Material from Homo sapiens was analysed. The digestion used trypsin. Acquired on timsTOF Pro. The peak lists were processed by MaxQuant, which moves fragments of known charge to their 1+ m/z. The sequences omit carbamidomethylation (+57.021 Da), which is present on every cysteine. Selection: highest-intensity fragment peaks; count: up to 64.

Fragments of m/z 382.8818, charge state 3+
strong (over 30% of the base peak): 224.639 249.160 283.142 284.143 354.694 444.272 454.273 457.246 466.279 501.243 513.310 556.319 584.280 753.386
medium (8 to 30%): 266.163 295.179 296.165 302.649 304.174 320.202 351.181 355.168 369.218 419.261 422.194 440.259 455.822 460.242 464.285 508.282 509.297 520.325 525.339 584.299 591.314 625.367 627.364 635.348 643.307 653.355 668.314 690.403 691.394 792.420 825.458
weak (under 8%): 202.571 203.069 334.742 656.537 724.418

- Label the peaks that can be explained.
  y(3)+ 457.246 | y(4)+ 556.319 | y(5)+ 653.355 | b(2)+ 266.163 | b(5)+ 591.314 | b(5)++ 296.165 | b(6)+ 690.403

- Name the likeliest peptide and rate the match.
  {"HKVEPVYFK": "fairly confident"}

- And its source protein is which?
  Cytoglobin (CYGB, Q8WWM9), residues 117 to 125.

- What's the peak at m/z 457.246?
  The peak at m/z 457.246 is y(3)+: the last 3 residues (YFK), charge 1+.

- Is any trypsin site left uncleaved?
  1, C-terminal to K2.

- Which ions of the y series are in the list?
  y3, y4 and y5.